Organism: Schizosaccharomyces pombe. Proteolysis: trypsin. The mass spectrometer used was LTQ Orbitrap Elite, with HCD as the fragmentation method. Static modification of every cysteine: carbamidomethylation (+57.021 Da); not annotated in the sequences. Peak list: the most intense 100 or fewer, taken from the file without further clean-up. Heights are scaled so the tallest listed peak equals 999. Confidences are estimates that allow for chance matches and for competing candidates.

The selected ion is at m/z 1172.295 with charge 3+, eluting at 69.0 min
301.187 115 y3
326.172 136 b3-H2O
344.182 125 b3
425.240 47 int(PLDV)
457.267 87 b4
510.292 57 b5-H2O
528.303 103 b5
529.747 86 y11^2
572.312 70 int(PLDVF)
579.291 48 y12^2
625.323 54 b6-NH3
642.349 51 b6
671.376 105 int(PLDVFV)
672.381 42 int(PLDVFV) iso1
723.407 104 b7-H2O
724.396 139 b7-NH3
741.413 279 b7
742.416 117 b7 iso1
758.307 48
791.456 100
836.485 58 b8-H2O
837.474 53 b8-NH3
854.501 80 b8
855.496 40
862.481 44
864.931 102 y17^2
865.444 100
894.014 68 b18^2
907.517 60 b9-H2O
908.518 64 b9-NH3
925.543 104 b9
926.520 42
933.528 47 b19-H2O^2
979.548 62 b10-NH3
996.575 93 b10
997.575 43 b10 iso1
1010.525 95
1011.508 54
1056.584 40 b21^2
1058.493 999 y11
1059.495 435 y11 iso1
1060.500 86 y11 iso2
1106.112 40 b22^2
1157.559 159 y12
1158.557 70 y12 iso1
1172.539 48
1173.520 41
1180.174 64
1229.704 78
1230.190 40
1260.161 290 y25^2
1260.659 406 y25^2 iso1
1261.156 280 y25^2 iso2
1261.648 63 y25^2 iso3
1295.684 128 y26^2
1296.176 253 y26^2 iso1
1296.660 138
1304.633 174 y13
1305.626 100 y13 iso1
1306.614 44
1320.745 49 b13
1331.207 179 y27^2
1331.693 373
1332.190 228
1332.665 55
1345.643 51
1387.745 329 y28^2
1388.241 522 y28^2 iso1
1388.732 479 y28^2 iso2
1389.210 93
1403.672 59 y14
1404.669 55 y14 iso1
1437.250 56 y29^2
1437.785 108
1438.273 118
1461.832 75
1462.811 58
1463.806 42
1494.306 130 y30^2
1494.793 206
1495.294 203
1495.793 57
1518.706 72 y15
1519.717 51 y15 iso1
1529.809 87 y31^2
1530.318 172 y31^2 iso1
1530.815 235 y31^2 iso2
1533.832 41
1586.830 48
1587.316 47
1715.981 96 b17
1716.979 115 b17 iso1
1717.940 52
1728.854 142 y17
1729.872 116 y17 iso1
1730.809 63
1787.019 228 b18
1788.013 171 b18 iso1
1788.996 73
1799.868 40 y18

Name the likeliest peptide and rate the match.
- ETIIANVIAAPARPNAIAPLDVFVPAGNTGMEPGK [0.99]

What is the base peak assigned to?
The peak at m/z 1058.493 comes from y11, that is, the last 11 residues (PAGNTGMEPGK), charge 1+.

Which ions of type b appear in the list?
b3, b4, b5, b6, b7, b8, b9, b10, b13, b17, b18, b21 and b22.

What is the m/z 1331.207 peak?
Identity of m/z 1331.207: y27^2 - the last 27 residues (AAPARPNAIAPLDVFVPAGNTGMEPGK), charge 2+.